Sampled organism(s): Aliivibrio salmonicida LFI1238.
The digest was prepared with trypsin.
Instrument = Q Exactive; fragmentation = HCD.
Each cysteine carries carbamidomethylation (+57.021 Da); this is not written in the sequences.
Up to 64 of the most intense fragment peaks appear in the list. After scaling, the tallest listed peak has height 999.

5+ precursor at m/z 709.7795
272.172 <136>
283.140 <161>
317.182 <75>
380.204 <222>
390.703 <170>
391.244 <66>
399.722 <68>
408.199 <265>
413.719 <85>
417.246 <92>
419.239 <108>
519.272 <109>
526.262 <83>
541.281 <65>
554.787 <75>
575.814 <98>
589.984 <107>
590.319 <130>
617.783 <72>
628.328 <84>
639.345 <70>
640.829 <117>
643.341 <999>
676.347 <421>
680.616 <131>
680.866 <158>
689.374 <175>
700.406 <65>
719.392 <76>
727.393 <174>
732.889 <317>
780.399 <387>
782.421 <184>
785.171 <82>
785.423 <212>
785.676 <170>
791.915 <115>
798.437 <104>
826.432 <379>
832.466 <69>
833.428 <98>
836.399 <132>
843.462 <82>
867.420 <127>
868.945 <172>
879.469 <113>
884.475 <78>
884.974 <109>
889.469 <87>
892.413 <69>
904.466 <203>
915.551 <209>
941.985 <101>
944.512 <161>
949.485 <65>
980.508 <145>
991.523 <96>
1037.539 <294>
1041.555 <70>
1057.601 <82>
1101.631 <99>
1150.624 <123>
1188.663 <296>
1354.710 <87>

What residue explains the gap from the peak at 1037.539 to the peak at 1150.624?
That is a gap of 113.085, so it matches leucine or isoleucine (L/I) (residue mass 113.084).

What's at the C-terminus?
Arginine (R).

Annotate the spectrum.
417.246: y3, 643.341: y5, 780.399: y6, 390.703: y6²⁺, 879.469: y7, 1037.539: y9, 519.272: y9²⁺, 1150.624: y10, 575.814: y10²⁺, 1354.710: y12, 727.393: y13²⁺, 791.915: y14²⁺, 884.475: y16²⁺, 589.984: y16³⁺, 941.985: y17²⁺, 628.328: y17³⁺, 991.523: y18²⁺, 408.199: b4, 689.374: b7, 826.432: b8, 413.719: b8²⁺, 980.508: b10, 554.787: b11²⁺, 640.829: b13²⁺, 676.347: b14²⁺, 732.889: b15²⁺, 782.421: b16²⁺, 889.469: b18²⁺, 380.204: a4, 798.437: a8, 283.140: int. PGQ, 419.239: int. HPAL, 526.262: int. PGQTAA, 590.319: y16³⁺ isotope, 884.974: y16²⁺ isotope

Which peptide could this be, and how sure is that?
- AAQHPALHPGQTAAIVVDGKEVGFIGTVHPELER [99%]

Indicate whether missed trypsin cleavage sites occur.
Missed cleavage count: 1; located after K20.